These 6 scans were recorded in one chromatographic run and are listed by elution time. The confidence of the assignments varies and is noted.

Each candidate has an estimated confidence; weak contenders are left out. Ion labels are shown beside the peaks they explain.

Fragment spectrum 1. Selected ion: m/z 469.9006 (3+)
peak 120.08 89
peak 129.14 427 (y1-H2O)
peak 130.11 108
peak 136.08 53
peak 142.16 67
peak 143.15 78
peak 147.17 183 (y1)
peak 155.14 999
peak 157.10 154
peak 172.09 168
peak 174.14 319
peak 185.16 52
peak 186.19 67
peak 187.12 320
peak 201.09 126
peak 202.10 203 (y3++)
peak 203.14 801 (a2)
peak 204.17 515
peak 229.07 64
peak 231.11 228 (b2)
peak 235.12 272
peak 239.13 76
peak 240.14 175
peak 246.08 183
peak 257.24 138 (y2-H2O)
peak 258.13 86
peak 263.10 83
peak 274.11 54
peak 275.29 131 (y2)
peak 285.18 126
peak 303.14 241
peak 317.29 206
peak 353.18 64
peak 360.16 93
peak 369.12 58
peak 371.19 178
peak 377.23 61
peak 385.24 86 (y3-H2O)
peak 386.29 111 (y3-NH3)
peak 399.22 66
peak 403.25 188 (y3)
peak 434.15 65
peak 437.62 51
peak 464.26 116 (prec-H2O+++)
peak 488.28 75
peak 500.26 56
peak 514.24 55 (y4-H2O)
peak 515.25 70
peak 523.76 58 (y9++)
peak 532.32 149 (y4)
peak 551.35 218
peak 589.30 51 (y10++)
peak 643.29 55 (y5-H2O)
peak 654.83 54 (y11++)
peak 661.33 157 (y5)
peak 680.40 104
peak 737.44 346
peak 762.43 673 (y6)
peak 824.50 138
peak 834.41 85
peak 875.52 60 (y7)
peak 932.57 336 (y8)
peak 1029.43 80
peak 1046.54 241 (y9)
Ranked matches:
1) VMMNGITEEQKK | near certain
Precursor error: -7.0 ppm | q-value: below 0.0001 | Observed mass: 1406.680 Da

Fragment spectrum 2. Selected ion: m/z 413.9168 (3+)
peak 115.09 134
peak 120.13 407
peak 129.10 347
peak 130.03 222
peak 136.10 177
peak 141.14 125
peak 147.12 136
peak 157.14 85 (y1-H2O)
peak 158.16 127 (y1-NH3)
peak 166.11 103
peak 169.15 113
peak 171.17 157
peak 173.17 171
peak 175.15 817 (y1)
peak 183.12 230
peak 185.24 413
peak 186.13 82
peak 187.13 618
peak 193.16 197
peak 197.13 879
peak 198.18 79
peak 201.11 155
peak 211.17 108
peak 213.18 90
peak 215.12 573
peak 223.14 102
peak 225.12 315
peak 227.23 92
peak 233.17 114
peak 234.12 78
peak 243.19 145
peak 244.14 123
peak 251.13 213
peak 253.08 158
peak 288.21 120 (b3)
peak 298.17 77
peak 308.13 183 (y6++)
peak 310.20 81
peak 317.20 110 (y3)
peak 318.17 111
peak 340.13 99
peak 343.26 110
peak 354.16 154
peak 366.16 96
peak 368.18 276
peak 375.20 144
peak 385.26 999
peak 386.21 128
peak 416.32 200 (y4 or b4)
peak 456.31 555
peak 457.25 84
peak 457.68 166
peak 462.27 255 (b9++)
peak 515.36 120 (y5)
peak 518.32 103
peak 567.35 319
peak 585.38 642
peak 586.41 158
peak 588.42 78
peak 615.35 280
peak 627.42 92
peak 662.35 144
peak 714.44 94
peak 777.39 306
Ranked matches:
1) TDAKPLVVVAAR | toss-up
2) ELLRLPETIR | long shot
Different peptides fit this precursor.
Observed mass: 1238.729 Da

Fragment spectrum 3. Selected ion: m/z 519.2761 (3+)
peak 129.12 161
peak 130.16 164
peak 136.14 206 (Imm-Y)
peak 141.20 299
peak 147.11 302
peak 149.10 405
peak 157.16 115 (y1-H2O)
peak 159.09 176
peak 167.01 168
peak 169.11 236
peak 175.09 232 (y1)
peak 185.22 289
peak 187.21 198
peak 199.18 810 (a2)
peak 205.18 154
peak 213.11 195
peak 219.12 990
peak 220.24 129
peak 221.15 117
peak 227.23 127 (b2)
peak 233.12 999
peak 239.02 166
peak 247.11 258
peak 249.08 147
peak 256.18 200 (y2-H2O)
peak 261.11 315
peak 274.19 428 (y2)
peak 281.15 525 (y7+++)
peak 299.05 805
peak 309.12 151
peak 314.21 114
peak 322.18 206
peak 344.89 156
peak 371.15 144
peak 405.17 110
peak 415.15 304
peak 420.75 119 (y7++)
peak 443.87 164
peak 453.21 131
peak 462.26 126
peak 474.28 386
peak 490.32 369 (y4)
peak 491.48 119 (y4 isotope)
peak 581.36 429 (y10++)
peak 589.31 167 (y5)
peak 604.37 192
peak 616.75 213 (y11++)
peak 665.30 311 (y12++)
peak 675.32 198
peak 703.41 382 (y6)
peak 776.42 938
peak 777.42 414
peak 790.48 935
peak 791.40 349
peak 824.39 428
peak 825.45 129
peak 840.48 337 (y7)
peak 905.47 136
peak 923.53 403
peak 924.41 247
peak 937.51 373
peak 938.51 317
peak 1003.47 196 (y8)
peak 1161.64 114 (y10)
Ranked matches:
1) IIPASAYHNVSEVR | near certain
Precursor error: -5.8 ppm | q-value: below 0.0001 | Observed mass: 1554.806 Da

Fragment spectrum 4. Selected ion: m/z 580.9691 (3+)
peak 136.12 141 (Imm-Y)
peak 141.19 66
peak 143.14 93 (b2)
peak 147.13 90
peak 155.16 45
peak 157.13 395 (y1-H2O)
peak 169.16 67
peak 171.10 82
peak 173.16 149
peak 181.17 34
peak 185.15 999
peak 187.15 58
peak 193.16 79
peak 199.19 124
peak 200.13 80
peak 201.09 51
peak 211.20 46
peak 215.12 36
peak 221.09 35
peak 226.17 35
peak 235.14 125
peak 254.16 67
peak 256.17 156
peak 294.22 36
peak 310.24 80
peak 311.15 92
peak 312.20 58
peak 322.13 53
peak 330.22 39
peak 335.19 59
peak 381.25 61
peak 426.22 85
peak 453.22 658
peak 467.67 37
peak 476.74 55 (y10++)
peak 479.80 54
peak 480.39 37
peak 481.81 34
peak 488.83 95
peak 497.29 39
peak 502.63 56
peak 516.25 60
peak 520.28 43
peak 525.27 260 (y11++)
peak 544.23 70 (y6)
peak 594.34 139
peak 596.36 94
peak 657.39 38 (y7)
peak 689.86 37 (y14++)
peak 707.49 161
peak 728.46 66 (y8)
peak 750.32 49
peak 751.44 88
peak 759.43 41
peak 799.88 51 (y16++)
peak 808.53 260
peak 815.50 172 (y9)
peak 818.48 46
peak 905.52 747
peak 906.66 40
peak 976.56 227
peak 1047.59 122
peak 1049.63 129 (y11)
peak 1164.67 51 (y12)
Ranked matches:
1) AAGYTLDPHSAIGVAAAR | very likely
Precursor error: -5.7 ppm | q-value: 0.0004 | Observed mass: 1739.885 Da

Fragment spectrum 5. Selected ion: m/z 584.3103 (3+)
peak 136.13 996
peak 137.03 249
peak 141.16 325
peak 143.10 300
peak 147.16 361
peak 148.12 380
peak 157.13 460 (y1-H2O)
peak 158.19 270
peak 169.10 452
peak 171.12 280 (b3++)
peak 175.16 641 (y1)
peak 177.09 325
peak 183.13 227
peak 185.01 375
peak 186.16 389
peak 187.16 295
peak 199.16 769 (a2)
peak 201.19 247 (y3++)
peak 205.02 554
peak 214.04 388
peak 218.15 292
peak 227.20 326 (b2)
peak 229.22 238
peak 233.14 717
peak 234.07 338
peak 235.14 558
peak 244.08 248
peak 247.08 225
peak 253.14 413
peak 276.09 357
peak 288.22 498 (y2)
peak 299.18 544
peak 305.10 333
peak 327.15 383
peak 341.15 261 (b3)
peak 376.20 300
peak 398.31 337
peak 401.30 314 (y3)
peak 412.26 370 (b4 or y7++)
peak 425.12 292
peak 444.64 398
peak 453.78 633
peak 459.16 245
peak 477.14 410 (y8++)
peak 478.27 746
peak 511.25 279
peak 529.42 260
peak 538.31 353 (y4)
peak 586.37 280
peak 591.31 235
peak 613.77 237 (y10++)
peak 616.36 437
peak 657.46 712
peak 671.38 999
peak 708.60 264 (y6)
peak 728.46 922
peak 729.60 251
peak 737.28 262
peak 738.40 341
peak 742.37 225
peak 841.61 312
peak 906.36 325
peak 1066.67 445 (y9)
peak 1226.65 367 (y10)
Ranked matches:
1) LLNALC[Carbamidomethyl]NEDGIHILR | near certain
Precursor error: -6.0 ppm | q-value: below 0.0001 | Observed mass: 1749.909 Da

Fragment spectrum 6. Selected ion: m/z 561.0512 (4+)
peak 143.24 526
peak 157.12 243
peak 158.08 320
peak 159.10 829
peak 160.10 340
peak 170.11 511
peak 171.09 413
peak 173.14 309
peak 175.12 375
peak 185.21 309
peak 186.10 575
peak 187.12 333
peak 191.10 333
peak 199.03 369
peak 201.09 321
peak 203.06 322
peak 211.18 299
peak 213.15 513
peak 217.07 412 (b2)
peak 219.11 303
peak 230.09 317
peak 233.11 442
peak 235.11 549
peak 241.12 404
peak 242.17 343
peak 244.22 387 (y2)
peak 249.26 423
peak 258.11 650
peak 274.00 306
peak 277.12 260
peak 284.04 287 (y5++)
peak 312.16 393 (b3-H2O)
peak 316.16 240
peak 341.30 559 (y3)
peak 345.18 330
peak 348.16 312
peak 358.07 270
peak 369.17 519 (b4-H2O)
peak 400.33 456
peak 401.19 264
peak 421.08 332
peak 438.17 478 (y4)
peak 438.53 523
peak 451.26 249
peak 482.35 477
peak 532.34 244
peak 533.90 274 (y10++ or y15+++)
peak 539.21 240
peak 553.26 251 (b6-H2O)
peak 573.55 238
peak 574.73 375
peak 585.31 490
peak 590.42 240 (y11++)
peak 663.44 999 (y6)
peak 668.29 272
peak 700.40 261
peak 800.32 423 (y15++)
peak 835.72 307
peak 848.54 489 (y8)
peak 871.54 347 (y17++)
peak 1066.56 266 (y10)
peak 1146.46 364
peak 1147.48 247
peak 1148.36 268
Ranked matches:
1) ESLGLAASDAFLSMGKPKPPPK | near certain
Precursor error: -5.3 ppm | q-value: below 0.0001 | Observed mass: 2240.176 Da

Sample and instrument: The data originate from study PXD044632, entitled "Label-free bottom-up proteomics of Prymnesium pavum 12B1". Material from Prymnesium parvum was analysed. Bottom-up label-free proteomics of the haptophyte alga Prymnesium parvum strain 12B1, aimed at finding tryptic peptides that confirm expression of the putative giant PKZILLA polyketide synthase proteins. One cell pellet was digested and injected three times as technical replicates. Recorded for this sample: strain: 12B1; material: lyophilized cell pellet; extract: tryptic peptides (urea/SDS lysate). Digestion protease: trypsin. The instrument was Orbitrap Fusion, and the fragmentation method was HCD. Fragment tolerance: 0.5 m/z.